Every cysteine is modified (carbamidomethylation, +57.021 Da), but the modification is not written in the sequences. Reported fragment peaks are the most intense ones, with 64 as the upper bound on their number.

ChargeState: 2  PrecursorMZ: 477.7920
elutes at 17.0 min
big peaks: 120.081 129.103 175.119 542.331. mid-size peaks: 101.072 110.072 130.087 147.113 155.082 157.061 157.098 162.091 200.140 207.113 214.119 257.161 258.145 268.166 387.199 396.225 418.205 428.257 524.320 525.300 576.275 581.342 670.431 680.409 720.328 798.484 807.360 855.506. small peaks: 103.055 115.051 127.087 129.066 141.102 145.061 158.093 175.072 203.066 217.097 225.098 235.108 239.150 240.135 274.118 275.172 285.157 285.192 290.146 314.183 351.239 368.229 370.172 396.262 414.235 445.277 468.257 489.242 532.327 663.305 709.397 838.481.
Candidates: {"VGGAKPGLQK": "99%"}
PTMs: none
Mass error: +3.8 ppm
Explained intensity: 54%
Cleavages seen: 8 of 9
Protein match: Carbonic anhydrase (CA2, F6YS25)
Protein positions: 238-247
Peak annotations: 147.113 (y1); 275.172 (y2); 445.277 (y4); 542.331 (y5); 670.431 (y6); 798.484 (y8); 855.506 (y9); 428.257 (y9++); 157.098 (b2); 214.119 (b3); 285.157 (b4); 680.409 (b8); 130.087 (y1-NH3); 257.161 (y2-H2O); 258.145 (y2-NH3); 525.300 (y5-NH3); 838.481 (y9-NH3); 396.225 (b5-NH3); 129.103 (a2); 115.051 (int GG); 127.087 (int PG-CO); 129.066 (int GA); 155.082 (int PG); 200.140 (int AK); 268.166 (int PGL); 314.183 (int GGAK); 396.262 (int KPGL); 101.072 (immonium Q)

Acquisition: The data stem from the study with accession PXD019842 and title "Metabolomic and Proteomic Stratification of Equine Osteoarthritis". Species: Equus caballus. Enzyme: trypsin. The instrument in this experiment was Q Exactive.